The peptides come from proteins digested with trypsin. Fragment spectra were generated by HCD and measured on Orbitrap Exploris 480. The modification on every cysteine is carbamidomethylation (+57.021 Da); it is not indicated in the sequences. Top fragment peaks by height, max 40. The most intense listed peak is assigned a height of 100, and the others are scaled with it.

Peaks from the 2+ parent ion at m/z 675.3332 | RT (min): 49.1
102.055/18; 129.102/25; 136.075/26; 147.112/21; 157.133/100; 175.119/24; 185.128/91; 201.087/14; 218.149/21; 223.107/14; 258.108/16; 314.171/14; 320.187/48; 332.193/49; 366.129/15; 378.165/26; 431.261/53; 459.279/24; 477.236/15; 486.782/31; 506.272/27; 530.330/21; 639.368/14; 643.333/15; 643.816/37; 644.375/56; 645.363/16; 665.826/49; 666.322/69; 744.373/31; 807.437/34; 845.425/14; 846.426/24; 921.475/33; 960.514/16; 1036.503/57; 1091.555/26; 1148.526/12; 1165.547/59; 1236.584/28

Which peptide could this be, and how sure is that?
LAEDNYNVVNAK
Certainty: fairly confident

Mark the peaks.
  102.06 Imm-E
  129.10 y(1)-H2O
  136.08 Imm-Y
  147.11 y(1)
  157.13 a(2)
  185.13 b(2)
  201.09 int(AE)
  218.15 y(2)
  314.17 b(3)
  332.19 y(3)
  431.26 y(4)
  530.33 y(5)
  644.38 y(6)
  807.44 y(7)
  921.48 y(8)
  1036.50 y(9)
  1148.53 y(10)-NH3
  1165.55 y(10)
  1236.58 y(11)
Apparently also in the isolation window: QEMLTTHPSFR, 2+, precursor 673.83. Ions: y(1) 175.12, b(2) 258.11, y(4) 506.27, y(5) 643.33, y(6) 744.37, y(7) 845.43